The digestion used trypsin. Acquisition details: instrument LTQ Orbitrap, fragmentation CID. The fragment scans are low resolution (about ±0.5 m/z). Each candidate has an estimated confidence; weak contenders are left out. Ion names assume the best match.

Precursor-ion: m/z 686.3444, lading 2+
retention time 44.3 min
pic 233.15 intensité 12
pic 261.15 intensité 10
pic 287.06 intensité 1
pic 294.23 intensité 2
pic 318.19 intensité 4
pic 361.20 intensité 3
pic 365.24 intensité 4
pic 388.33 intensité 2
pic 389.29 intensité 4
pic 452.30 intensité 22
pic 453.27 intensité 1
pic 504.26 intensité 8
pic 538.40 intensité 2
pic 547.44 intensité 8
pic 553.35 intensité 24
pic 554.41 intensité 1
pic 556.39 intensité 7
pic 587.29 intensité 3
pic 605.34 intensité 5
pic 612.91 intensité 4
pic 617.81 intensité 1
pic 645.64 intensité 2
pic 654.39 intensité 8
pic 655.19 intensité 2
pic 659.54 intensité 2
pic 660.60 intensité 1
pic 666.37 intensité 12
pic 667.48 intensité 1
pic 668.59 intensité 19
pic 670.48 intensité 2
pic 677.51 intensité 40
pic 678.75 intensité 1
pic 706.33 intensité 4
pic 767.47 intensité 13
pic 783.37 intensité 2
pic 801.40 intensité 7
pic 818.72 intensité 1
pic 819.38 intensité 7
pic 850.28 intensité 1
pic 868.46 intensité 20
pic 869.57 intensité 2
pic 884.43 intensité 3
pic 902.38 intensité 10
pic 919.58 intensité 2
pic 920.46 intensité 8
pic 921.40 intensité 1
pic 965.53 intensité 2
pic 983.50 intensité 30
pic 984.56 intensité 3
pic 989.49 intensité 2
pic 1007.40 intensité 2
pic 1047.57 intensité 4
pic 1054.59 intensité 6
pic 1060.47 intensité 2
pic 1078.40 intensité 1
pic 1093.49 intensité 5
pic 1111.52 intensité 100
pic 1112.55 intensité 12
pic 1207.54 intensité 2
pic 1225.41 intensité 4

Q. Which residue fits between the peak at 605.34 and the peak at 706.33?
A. The gap equals 100.99 and corresponds to threonine (T), which has a residue mass of 101.05.

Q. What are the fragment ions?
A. y11 (1111.52), precursor-H2O(2+) (677.51), y9 (983.50), y5 (553.35), y4 (452.30), y8 (868.46), y7 (767.47), a2 (233.15), y6 (666.37), y11 M+1 (1112.55), b9-H2O (902.38), b2 (261.15), b9 (920.46), b5 (504.26), y11(2+) (556.39), b8 (819.38), b8-H2O (801.40), y10 (1054.59), y11-H2O (1093.49), b6 (605.34), b3 (318.19), b4 (389.29), b7 (706.33), y12(2+) (612.91), y3 (365.24), b6-H2O (587.29), a4 (361.20), y9 M+1 (984.56), y2 (294.23), b10 (1007.40), y9-H2O (965.53), b10-H2O (989.49), y8 M+1 (869.57), y6 M+1 (667.48), y4 M+1 (453.27), b9 M+1 (921.40), y5 M+1 (554.41)

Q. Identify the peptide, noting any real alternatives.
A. FIGADTTLTSAM[Oxidation]K
How sure: confident
Other candidates: none

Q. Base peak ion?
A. You are looking at y11 at m/z 1111.52, which corresponds to the last 11 residues (GADTTLTSAMK), charge 1+.

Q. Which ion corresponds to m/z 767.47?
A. That peak, m/z 767.47, is y7: the last 7 residues (TLTSAMK), charge 1+.